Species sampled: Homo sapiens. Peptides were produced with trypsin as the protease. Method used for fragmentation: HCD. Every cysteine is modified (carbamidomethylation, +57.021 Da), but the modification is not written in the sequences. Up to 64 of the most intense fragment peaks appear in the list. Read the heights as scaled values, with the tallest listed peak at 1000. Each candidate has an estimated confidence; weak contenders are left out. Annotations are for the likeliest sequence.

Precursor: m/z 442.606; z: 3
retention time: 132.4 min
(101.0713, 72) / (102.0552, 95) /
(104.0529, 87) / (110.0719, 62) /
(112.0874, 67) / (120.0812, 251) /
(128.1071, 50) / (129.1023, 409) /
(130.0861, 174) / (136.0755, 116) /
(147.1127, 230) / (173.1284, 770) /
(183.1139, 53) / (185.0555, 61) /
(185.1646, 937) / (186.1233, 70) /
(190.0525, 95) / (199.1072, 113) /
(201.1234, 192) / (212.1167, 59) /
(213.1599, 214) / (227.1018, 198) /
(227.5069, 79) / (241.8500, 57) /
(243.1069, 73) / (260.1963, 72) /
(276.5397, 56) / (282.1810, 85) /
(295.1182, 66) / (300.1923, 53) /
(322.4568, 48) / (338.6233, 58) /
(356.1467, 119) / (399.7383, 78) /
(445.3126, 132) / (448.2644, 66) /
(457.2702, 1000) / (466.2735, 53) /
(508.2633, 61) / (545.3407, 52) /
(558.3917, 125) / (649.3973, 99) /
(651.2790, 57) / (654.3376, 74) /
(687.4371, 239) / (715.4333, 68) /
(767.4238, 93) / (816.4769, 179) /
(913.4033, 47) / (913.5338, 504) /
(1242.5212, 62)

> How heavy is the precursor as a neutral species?
From (m/z − 1.00728) × 3 we get 1324.796 Da.

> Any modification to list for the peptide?
No.

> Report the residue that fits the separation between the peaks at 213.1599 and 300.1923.
The distance between the peaks is 87.0324, which fits the residue mass of serine (S), 87.0320.

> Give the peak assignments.
| m/z | ion |
|---|---|
| 147.11 | y1+ |
| 260.20 | y2+ |
| 445.31 | y4+ |
| 558.39 | y5+ |
| 687.44 | y6+ |
| 816.48 | y7+ |
| 913.53 | y8+ |
| 457.27 | y8++ |
| 213.16 | b2+ |
| 300.19 | b3+ |
| 129.10 | y1-H2O+ |
| 130.09 | y1-NH3+ |
| 399.74 | y7-H2O++ |
| 448.26 | y8-H2O++ |
| 282.18 | b3-H2O+ |
| 185.16 | a2+ |
| 173.13 | int SI-CO |
| 183.11 | int SI-H2O |
| 186.12 | int GK |
| 199.11 | int PE-CO |
| 201.12 | int SI |
| 227.10 | int PE |
| 356.15 | int PEE |
| 102.06 | imm E |

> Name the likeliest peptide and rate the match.
* LVSIPEEIGKLK | near certain

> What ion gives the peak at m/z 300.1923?
Identity of m/z 300.1923: b3+ - the first 3 residues (LVS), charge 1+.

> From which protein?
Leucine-rich repeat and calponin homology domain-containing protein 2 (LRCH2, Q5VUJ6), residues 191 to 202.